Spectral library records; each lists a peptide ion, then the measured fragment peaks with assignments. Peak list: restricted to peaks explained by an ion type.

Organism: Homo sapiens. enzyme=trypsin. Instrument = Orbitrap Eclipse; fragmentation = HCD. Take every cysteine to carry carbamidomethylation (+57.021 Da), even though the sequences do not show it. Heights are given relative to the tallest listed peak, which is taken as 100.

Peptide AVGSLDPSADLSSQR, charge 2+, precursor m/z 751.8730
[143.1172,20] "a2"
[145.0603,5] "internal GS"
[171.1127,13] "b2"
[173.1284,4] "internal SL-CO"
[175.1189,6] "y1"
[201.1225,3] "internal SL"
[228.1351,4] "b3"
[240.1335,7] "internal GSL-H2O"
[258.1439,7] "internal GSL"
[297.1555,8] "b4-H2O"
[316.1497,4] "internal SLD"
[373.1725,13] "internal GSLD"
[477.2419,4] "y4"
[480.7420,17] "y9^2+"
[543.2800,4] "b6"
[590.3267,13] "y5"
[638.3115,4] "y12^2+"
[705.3408,6] "y6"
[743.3768,8] "prec-NH3^2+"
[776.3956,6] "y7"
[863.4285,11] "y8"
[960.4698,100] "y9"
[1075.4962,32] "y10"
[1188.5917,8] "y11"
[1257.6238,5] "y12-H2O"
[1332.6416,13] "y13"
Confidence in the match: confident, 99%